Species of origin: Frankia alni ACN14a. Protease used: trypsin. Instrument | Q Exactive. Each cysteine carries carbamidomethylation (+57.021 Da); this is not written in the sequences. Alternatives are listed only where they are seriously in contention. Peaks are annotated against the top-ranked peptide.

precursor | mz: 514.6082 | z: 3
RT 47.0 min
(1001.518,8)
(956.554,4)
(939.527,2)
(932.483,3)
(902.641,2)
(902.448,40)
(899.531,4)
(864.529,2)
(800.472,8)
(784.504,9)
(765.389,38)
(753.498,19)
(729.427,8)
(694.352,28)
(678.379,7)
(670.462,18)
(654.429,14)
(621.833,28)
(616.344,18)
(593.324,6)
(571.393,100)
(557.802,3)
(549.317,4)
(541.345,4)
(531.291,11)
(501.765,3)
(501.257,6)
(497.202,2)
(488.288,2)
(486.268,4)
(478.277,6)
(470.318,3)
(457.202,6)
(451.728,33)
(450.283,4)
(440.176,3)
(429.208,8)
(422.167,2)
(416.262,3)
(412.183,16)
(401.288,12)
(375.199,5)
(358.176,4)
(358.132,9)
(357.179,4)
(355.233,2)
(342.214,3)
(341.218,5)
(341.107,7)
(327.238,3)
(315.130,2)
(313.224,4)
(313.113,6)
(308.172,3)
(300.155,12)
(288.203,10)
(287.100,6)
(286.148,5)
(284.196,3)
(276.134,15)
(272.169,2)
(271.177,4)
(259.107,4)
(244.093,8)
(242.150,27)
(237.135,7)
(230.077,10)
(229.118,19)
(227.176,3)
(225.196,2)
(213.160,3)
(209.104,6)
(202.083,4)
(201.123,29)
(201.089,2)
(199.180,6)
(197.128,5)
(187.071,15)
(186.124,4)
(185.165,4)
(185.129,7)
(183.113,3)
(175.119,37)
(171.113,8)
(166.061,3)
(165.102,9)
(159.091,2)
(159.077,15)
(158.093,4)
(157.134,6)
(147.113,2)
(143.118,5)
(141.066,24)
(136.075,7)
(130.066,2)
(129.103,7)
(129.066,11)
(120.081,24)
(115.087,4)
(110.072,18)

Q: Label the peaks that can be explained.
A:
110.072 imm(H)
136.075 imm(Y)
158.093 y1-NH3
159.077 a2
175.119 y1
187.071 b2
242.150 int. IGA
284.196 int. ALV
286.148 y2-H2O
300.155 b3
308.172 int. VHA
341.218 int. GALV
355.233 int. IGAL
357.179 b4
358.176 y3-NH3
375.199 y3
451.728 y8^2
501.257 y9^2
531.291 y5
557.802 y10^2
593.324 y11^2
621.833 y12^2
678.379 y13^2
694.352 y6
765.389 y7
902.448 y8
1001.518 y9

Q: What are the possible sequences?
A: ADIGALVHAYGVAER [confident]
Probably co-isolated: AGDNVGLLLR [z=2] - b2 129.066, b3 244.093, y2 288.203, y3 401.288, b5 457.202, y5 571.393, y6 670.462, y7 784.504, y8 899.531, y9 956.554